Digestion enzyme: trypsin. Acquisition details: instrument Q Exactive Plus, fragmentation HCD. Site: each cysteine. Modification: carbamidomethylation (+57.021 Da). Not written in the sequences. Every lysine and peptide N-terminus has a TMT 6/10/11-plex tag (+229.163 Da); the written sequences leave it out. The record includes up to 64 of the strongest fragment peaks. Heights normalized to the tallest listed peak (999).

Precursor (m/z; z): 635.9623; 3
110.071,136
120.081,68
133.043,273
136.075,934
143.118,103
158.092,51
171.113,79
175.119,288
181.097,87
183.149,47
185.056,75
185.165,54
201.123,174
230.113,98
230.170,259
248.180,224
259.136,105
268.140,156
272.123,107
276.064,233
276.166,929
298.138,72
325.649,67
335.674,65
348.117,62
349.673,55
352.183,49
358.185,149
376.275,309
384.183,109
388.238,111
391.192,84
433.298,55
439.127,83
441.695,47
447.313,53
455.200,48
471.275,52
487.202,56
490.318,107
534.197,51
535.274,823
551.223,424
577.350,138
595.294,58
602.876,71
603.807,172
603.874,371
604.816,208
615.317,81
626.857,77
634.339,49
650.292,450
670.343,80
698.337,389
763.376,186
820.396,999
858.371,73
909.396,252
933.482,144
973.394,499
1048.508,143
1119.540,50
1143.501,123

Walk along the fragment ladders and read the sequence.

In neutral form, the 3+ precursor at m/z 635.9623 has a mass of 1904.865 Da.

Series: y; read from: C-terminus; start: water plus a proton (19.018):
y1 175.119: +156.101 = R
y2 276.166: +101.047 = T
y3 391.192: +115.026 = D
y4 551.223: +160.031 = C(+57.02)
y5 650.292: +99.069 = V
y6 763.376: +113.084 = L/I
y7 820.396: +57.020 = G
y8 933.482: +113.086 = L/I
y9 1048.508: +115.026 = D
Difference between MH+ and the last y ion: 857.36 = an open gap

b ladder as read from the N-terminus, with a proton (1.007) as the base:
b2 388.238: +387.231 = a gap that fits A + S, or G + T, after taking off the terminal +229.16 (order open)
b3 535.274: +147.036 = M(+15.99)
b4 698.337: +163.063 = Y
b5 858.371: +160.034 = C(+57.02)
b6 973.394: +115.023 = D
b8 1143.501: +170.107 = a gap that fits A + V, or G + L/I (order open)

Sequence with mass gaps: [387.231 Da]M[Oxidation]YCDLGLVCDTR. Mass does not tell L from I, so L stands for either.

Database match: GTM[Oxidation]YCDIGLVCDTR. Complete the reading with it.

[TMT6plex]-GT accounts for the 387.231 gap (calc. 387.232).
The peptide's calculated mass is 1904.863 Da.

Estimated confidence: 0.99
What each peak is: 133.043 -> C(cam) immonium; 136.075 -> Y immonium; 143.118 -> int IG-CO; 158.092 -> y1-NH3; 171.113 -> int IG; 175.119 -> y1; 230.170 -> intact tag; 259.136 -> y2-NH3; 276.064 -> int CD; 276.166 -> y2; 325.649 -> y5^2+; 388.238 -> b2; 391.192 -> y3; 439.127 -> int YCD; 471.275 -> b3-CH4SO; 534.197 -> y4-NH3; 535.274 -> b3; 551.223 -> y4; 634.339 -> b4-CH4SO; 650.292 -> y5; 670.343 -> a4; 698.337 -> b4; 763.376 -> y6; 820.396 -> y7; 858.371 -> b5; 909.396 -> b6-CH4SO; 933.482 -> y8; 973.394 -> b6; 1048.508 -> y9; 1143.501 -> b8